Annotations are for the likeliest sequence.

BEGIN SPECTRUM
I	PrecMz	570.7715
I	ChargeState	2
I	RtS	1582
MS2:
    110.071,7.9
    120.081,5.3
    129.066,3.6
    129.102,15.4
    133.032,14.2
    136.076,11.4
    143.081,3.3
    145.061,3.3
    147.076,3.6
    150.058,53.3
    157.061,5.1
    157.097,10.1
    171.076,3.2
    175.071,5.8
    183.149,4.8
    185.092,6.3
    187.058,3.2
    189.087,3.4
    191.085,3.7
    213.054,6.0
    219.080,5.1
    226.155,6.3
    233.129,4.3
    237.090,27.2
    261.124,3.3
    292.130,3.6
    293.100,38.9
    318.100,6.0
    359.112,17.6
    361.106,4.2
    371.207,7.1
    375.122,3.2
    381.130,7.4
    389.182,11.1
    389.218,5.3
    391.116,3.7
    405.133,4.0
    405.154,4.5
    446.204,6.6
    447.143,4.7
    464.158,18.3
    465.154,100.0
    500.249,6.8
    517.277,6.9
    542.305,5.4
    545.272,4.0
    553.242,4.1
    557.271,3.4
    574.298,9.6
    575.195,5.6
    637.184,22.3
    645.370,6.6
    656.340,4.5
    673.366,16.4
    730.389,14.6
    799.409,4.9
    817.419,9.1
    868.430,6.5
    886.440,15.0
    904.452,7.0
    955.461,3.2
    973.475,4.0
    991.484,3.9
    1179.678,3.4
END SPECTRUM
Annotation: 150.058 = y1 +M, 237.090 = y2 +S, 226.155 = b2 +KP, 389.218 = b3 +Y, 517.277 = b4 +Q, 574.298 = b5 +G, 673.366 = b6 +V, 730.389 = b7 +G, 817.419 = b8 +S, 904.452 = b9 +S, 991.484 = b10 +S, 219.080 = y2-H2O, 371.207 = b3-H2O, 500.249 = b4-NH3, 557.271 = b5-NH3, 656.340 = b6-NH3, 799.409 = b8-H2O, 886.440 = b9-H2O, 973.475 = b10-H2O, 645.370 = a6, 389.182 = int(PYQ), 446.204 = int(PYQG), 545.272 = int(PYQGV), 136.076 = immonium Y
Call: KPYQGVGSSSM
Confidence: confident
Formula: C48H77N13O17S; Calculated mass: 1139.5281 Da; Mass error: +0.3 ppm; Backbone bonds with an ion: 9 of 10; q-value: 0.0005; Protein match: Vesicular integral-membrane protein VIP36 (LMAN2, Q12907); Residues whose order the peaks leave open: K1-P2

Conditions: The sample derives from Homo sapiens. Recorded for this sample: material: lung tumor tissue; clinical group: non-small cell lung carcinoma; extract: MHC class I immunoprecipitation (W6/32), eluted peptides. Enzyme: none (no digestion step). For these measurements the instrument was orbitrap.